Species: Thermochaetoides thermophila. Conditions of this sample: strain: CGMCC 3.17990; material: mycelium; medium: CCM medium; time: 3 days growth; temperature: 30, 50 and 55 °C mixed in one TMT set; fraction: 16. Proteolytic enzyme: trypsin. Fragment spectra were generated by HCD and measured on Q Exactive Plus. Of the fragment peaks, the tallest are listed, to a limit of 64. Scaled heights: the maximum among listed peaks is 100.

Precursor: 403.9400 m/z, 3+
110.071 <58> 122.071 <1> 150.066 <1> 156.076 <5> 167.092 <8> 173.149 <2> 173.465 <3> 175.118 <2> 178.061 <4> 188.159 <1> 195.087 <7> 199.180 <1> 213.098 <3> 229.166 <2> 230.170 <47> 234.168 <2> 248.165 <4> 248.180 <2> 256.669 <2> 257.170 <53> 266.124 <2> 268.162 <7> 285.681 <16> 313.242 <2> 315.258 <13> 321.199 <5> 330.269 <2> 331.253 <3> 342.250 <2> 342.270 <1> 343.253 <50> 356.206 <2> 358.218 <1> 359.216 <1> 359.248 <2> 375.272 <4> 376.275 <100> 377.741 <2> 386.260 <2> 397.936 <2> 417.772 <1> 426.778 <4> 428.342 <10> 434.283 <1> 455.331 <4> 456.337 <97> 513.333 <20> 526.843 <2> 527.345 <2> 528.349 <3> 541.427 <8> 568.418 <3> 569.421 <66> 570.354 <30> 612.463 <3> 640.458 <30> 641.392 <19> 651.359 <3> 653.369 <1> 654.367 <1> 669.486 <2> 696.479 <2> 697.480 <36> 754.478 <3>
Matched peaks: 376.275 y1, 456.337 b2, 569.421 b3, 110.071 imm H, 257.170 y2(2+), 343.253 b1, 230.170 whole tag, 697.480 b5, 640.458 b4, 570.354 y3, 513.333 y2, 641.392 y4, 285.681 y3(2+), 315.258 a1, 428.342 a2, 167.092 GH-CO internal, 541.427 a3, 195.087 GH internal, 321.199 y4(2+), 754.478 y5, 612.463 a4, 359.248 y1-NH3, 377.741 y5(2+), 669.486 a5, 397.936 precursor-H2O(3+), 266.124 AGH internal, 434.283 y6(2+), 417.772 b6(2+)
Suggested sequence: (tmt)-LLLAGHK(tmt), confident
Mods: a TMT 6/10/11-plex tag on the N-terminus and a TMT 6/10/11-plex tag on K7 | Intensity explained: 89% | Cleavages seen: 6 of 6 | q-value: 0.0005 | Source protein: Putative ubiquitin binding protein (CTHT_0004050, G0RZS8) | Species: Chaetomium thermophilum | Measured neutral mass: 1208.798 Da | Order not shown by the fragments: none